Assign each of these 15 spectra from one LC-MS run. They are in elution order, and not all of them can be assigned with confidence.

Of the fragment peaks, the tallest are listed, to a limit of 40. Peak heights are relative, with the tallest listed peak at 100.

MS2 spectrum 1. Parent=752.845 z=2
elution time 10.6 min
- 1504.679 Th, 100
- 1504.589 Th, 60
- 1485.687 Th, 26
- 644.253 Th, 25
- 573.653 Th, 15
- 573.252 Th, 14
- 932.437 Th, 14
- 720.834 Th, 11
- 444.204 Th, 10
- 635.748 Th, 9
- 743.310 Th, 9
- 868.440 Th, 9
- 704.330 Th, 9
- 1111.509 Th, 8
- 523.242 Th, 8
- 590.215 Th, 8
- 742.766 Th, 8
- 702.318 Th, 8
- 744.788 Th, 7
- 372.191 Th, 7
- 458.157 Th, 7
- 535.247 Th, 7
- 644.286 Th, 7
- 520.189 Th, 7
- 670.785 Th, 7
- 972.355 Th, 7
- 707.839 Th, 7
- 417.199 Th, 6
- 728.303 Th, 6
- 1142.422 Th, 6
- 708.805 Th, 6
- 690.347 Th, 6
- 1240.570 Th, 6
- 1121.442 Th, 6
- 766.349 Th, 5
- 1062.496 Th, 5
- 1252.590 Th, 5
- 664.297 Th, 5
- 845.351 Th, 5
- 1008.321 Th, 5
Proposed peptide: TVENEPYVHNM[Oxidation]R
Estimated probability: 90%
Alternatives: n/a
Explained peaks: 444.204: b4; 535.247: b9^2; 573.252: b5; 644.286: y10-NH3^2; 702.318: y11^2; 868.440: y7-CH4SO; 932.437: b8; 1240.570: y10-CH4SO; 1504.679: p

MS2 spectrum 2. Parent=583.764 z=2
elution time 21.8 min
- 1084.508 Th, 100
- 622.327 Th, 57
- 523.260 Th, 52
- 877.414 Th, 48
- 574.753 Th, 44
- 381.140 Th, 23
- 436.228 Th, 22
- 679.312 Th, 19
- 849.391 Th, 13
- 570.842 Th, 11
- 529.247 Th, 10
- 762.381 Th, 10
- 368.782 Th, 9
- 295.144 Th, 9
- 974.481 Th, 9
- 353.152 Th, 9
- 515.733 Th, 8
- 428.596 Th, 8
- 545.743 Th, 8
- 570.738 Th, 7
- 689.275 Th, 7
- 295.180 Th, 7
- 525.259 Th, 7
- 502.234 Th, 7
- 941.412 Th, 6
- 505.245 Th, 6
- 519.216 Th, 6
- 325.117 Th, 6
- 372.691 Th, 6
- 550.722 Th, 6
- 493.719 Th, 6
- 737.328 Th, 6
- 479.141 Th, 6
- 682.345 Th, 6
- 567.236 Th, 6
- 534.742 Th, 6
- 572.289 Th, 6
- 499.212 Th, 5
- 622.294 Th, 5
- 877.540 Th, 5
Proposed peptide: QPDGM[Oxidation]VSGFGR
Estimated probability: 90%
Alternatives: n/a
Explained peaks: 381.140: b4-NH3; 436.228: y4; 505.245: y5-H2O; 523.260: y5; 574.753: p-H2O^2; 622.327: y6; 877.414: y9-CH4SO; 941.412: y9

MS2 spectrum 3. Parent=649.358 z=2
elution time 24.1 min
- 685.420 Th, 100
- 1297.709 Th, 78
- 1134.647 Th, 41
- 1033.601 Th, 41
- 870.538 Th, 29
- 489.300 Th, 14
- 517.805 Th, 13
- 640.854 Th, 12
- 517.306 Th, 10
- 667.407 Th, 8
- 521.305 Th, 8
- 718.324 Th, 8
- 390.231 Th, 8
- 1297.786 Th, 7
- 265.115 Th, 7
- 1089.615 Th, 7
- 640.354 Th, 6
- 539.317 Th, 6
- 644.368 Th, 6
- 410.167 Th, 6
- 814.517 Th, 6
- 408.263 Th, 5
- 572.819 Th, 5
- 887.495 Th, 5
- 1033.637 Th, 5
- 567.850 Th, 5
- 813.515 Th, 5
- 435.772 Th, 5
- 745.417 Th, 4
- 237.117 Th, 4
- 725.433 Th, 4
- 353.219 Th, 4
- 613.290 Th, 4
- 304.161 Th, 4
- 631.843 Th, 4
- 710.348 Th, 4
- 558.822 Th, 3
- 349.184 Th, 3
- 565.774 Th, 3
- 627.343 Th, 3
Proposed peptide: YTYGKPVVGSVK
Estimated probability: 99%
Alternatives: n/a
Explained peaks: 265.115: b2; 349.184: YGK internal; 353.219: PVVG internal; 390.231: y4; 410.167: b3-H2O; 435.772: y9^2; 489.300: y5; 517.306: y10^2; 539.317: PVVGSV internal; 558.822: y11-H2O^2; 613.290: b5; 640.354: p-H2O^2; 667.407: y7-H2O; 685.420: y7; 710.348: b6; 813.515: y8; 870.538: y9; 1033.601: y10; 1134.647: y11; 1297.709: p

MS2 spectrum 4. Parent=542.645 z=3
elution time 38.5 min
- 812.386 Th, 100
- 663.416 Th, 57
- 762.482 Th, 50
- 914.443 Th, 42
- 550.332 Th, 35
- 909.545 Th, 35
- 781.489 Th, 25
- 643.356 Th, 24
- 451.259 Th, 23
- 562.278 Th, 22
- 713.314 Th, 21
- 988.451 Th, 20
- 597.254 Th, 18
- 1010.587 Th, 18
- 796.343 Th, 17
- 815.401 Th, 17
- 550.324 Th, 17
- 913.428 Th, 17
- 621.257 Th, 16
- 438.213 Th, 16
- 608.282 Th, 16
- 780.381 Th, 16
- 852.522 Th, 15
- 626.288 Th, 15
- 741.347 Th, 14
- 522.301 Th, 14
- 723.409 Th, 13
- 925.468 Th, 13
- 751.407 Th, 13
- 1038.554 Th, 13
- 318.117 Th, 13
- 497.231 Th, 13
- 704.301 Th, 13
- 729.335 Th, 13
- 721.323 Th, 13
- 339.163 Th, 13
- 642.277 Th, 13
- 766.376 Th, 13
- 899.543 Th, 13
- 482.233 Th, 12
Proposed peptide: LQVTSSTGAHTAVLIK
Estimated probability: 90%
Alternatives: n/a
Explained peaks: 643.356: y13^2; 781.489: y7; 852.522: y8; 909.545: y9; 1010.587: y10
Probably co-isolated: VEQKEDHVLVYIR/3 at m/z 543.30, with 550.332: y4; 663.416: y5; 729.335: b6; 762.482: y6; 899.543: y7

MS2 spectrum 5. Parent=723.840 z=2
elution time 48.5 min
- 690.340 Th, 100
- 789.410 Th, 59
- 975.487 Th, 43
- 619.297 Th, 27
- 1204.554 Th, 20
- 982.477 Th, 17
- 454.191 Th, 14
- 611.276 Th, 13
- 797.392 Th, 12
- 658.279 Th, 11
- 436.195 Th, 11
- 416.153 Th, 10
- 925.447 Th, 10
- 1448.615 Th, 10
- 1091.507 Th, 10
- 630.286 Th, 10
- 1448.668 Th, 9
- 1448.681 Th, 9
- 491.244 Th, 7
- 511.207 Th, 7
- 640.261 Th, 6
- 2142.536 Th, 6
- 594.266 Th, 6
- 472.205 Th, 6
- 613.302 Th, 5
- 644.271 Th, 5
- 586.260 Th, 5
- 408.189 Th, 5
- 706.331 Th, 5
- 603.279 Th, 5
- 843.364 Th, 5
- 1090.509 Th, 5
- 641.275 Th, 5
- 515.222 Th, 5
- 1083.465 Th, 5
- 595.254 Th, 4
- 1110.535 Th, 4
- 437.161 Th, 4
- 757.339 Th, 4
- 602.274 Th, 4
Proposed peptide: EINDWVAQETGGK
Estimated probability: 99%
Alternatives: n/a
Explained peaks: 416.153: NDW internal; 454.191: b4-H2O; 472.205: b4; 491.244: y5; 515.222: NDWV internal; 594.266: y11-NH3^2; 602.274: y6-NH3; 619.297: y6; 630.286: a5; 640.261: b5-H2O; 658.279: b5; 690.340: y7; 757.339: b6; 789.410: y8; 975.487: y9; 1090.509: y10; 1204.554: y11

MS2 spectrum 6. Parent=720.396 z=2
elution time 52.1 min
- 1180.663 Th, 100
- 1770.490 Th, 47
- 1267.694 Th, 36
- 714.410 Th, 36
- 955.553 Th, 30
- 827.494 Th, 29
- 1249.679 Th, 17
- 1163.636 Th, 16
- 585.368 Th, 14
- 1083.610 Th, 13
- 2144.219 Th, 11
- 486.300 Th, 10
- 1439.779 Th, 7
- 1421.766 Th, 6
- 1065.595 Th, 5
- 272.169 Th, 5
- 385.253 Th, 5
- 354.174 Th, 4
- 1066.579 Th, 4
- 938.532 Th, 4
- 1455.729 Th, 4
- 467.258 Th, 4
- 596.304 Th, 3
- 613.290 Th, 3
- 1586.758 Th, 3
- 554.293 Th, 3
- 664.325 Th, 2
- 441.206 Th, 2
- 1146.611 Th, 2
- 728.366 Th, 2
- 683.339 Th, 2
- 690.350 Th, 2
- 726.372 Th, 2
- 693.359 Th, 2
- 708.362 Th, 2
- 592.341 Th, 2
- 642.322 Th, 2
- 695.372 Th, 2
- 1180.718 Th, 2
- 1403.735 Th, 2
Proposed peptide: ATSPQQIEVTLPR
Estimated probability: 99%
Alternatives: n/a
Explained peaks: 272.169: y2; 354.174: PQQ internal; 385.253: y3; 441.206: SPQQ internal; 467.258: PQQI internal; 486.300: y4; 585.368: y5; 596.304: PQQIE internal; 613.290: b6; 695.372: PQQIEV internal; 708.362: b7-H2O; 714.410: y6; 726.372: b7; 827.494: y7; 938.532: y8-NH3; 955.553: y8; 1065.595: y9-H2O; 1066.579: y9-NH3; 1083.610: y9; 1163.636: y10-NH3; 1180.663: y10; 1249.679: y11-H2O; 1267.694: y11; 1439.779: p

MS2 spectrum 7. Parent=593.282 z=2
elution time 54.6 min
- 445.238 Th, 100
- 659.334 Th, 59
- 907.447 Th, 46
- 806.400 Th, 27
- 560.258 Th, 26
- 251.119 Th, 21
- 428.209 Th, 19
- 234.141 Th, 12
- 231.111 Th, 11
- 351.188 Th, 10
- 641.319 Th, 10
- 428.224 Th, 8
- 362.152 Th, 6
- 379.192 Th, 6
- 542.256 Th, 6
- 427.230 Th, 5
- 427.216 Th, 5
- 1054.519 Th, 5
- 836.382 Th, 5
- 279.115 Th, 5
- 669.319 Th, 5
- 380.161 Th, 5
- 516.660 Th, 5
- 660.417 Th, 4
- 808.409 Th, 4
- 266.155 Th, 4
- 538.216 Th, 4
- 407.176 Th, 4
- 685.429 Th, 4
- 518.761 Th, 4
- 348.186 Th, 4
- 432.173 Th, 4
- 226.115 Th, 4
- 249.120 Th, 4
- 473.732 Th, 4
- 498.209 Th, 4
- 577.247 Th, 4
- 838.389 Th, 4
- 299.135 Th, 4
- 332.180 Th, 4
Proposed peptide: MFTFVDPNSK
Estimated probability: 99%
Alternatives: n/a
Explained peaks: 231.111: FT-H2O internal; 234.141: y2; 249.120: FT internal; 251.119: a2; 279.115: b2; 299.135: PNS internal; 348.186: y3; 362.152: b3-H2O; 380.161: b3; 427.230: y4-H2O; 428.209: y4-NH3; 445.238: y4; 518.761: y9-H2O^2; 542.256: y5-H2O; 560.258: y5; 641.319: y6-H2O; 659.334: y6; 806.400: y7; 838.389: b7; 907.447: y8; 1054.519: y9

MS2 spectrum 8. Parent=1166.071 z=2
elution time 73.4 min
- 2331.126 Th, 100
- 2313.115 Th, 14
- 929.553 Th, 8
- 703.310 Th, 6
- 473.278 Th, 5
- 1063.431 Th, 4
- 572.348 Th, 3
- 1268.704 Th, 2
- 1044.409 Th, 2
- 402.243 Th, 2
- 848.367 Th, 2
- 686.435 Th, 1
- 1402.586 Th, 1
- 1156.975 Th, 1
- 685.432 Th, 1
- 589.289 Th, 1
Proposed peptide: NLC[Carbamidomethyl]SLDGSDTPNQPFLVAQVR
Estimated probability: 90%
Alternatives: n/a
Explained peaks: 402.243: y3; 473.278: y4; 572.348: y5; 685.432: y6; 703.310: b6; 929.553: y8; 1063.431: b10; 1268.704: y11; 1402.586: b13; 2331.126: p

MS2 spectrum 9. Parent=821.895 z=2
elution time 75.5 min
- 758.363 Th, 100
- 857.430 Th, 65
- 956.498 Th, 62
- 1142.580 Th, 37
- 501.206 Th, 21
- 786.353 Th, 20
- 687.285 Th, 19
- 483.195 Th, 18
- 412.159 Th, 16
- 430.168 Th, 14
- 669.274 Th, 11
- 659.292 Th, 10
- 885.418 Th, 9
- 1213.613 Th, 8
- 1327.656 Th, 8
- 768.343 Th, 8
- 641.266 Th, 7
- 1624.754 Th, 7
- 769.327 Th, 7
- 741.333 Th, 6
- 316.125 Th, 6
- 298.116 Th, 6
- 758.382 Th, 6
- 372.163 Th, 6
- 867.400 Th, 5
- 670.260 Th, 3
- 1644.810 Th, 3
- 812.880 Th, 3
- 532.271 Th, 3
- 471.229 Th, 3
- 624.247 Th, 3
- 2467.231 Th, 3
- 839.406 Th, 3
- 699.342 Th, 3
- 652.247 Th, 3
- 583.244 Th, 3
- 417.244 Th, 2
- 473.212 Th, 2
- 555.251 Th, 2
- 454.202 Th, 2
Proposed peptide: EWNAWVVPEDEIR
Estimated probability: 99%
Alternatives: n/a
Explained peaks: 298.116: b2-H2O; 316.125: b2; 372.163: WNA internal; 412.159: b3-H2O; 417.244: y3; 430.168: b3; 471.229: NAWV internal; 473.212: a4; 483.195: b4-H2O; 501.206: b4; 532.271: y4; 659.292: a5; 669.274: b5-H2O; 670.260: b5-NH3; 687.285: b5; 741.333: y6-NH3; 758.363: y6; 768.343: b6-H2O; 769.327: b6-NH3; 786.353: b6; 812.880: p-H2O^2; 857.430: y7; 867.400: b7-H2O; 885.418: b7; 956.498: y8; 1142.580: y9; 1213.613: y10; 1327.656: y11

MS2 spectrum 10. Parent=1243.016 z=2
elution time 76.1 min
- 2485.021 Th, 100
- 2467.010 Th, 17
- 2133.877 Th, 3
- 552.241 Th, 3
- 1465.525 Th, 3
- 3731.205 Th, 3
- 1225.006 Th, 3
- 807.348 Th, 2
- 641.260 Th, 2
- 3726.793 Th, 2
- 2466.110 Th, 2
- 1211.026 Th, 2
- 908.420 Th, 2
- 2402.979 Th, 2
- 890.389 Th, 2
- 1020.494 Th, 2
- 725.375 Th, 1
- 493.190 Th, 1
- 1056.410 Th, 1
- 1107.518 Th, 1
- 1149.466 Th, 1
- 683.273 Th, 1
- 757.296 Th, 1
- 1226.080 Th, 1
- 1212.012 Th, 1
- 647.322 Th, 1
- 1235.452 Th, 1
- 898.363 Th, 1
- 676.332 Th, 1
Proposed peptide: TSYNLNDVLSEM[Oxidation]GM[Oxidation]TNMFDDR
Estimated probability: 90%
Alternatives: n/a
Explained peaks: 552.241: y4; 683.273: y5; 890.389: b8-NH3; 898.363: y7; 1020.494: b9; 1107.518: b10; 1465.525: y12; 2133.877: y18; 2485.021: p

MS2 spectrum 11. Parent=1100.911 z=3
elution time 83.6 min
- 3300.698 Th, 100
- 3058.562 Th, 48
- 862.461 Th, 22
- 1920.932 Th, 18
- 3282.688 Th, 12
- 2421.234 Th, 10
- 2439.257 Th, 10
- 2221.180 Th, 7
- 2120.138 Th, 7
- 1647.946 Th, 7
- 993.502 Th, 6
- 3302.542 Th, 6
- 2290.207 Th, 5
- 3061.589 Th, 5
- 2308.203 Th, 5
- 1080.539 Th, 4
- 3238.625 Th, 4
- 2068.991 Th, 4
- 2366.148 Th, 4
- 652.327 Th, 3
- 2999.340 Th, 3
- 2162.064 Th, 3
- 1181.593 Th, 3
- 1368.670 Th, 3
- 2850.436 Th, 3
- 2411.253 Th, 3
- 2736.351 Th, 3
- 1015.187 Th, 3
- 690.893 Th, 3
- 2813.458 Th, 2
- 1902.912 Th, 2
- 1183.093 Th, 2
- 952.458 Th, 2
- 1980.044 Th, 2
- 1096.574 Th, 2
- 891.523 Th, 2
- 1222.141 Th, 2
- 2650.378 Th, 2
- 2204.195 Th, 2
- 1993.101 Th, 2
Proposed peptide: LQPLLNEKPVTFPGLTDQQTSMPLYQDVK
Estimated probability: 90%
Alternatives: n/a
Explained peaks: 652.327: y5; 690.893: b12^2; 862.461: y7; 952.458: y17-NH3^2; 993.502: y8; 1080.539: y9; 1181.593: y10; 1183.093: y21^2; 1368.670: y24^2; 1647.946: b15; 1902.912: y17-H2O; 1920.932: y17; 2120.138: b19; 2221.180: b20; 2290.207: b21-H2O; 2308.203: b21; 2411.253: a22; 2421.234: b22-H2O; 2439.257: b22; 2736.351: y24; 3300.698: p

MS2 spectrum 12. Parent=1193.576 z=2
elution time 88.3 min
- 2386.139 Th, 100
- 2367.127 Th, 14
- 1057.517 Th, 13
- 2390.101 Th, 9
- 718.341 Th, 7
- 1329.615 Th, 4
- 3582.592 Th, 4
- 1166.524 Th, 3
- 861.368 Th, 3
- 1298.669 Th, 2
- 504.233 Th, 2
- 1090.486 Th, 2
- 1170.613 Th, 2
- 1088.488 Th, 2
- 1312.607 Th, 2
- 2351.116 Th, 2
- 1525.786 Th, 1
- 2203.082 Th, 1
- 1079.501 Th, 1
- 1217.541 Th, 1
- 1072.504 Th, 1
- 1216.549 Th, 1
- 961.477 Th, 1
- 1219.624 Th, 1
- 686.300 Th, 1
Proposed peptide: GEALTEEMNIQLPENVIDGSAR
Estimated probability: 60%
Alternatives: n/a
Explained peaks: 861.368: b8; 1057.517: y10; 1088.488: b10; 1170.613: y11; 1216.549: b11; 1217.541: b11 M+1; 1298.669: y12; 1312.607: b12-NH3; 1329.615: b12; 1525.786: y14; 2386.139: p

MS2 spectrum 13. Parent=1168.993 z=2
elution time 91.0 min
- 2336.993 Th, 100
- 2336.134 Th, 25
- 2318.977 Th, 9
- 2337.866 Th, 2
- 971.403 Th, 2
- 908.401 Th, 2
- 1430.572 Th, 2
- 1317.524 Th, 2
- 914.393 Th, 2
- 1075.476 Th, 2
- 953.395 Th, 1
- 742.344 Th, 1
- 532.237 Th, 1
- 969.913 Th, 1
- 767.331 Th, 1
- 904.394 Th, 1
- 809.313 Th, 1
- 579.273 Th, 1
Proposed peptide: EMGLTDLFQESGDFSGMTSER
Estimated probability: 60%
Alternatives: n/a
Explained peaks: 532.237: b5; 742.344: b7-H2O; 767.331: y7; 914.393: y8; 1430.572: y13; 2336.993: p

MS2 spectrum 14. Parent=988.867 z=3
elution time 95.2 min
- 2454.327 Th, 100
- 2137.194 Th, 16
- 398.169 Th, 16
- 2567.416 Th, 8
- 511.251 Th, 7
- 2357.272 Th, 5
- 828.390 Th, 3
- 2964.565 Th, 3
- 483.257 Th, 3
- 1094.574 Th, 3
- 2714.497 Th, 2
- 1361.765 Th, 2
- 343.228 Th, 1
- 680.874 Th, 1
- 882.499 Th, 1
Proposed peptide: SYFLPGYPLDVVVAVHLPDGSPAAGVPVK
Estimated probability: 90%
Alternatives: n/a
Explained peaks: 343.228: y3; 398.169: b3; 483.257: a4; 511.251: b4; 828.390: b7; 882.499: y10; 1094.574: y12; 2137.194: y22; 2357.272: y24; 2454.327: y25; 2567.416: y26; 2714.497: y27; 2964.565: p

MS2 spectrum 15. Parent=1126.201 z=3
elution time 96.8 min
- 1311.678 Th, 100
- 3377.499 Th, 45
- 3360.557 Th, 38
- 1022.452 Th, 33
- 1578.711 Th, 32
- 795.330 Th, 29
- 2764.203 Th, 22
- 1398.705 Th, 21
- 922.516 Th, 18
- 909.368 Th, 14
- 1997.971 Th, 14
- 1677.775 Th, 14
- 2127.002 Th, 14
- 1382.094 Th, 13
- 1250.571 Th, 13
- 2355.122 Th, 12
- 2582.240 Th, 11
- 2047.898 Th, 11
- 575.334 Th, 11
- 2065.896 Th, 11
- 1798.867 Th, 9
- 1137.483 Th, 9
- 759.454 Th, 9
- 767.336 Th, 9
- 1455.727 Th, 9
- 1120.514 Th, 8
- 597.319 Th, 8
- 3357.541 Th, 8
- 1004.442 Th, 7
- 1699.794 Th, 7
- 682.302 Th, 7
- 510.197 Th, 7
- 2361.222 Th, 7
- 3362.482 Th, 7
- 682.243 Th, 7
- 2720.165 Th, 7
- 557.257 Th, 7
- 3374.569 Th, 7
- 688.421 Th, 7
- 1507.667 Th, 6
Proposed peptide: SQFM[Oxidation]DGINIDIEQAVDEGSPEYYALTDLVK
Estimated probability: 99%
Alternatives: n/a
Explained peaks: 510.197: b4; 575.334: y5; 682.243: b6; 688.421: y6; 759.454: y7; 767.336: a7; 795.330: b7; 909.368: b8; 922.516: y8; 1004.442: b9-H2O; 1022.452: b9; 1120.514: p-NH3^3; 1137.483: b10; 1250.571: b11; 1311.678: y11; 1398.705: y12; 1455.727: y13; 1507.667: b13; 1578.711: b14; 1677.775: b15; 1699.794: y15; 1798.867: y16; 1997.971: y18; 2047.898: b19-H2O; 2065.896: b19; 2127.002: y19; 2355.122: y21; 2582.240: y23

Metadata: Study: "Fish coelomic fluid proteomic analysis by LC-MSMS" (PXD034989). Peptides were produced with trypsin as the protease. Instrument of acquisition: timsTOF Pro.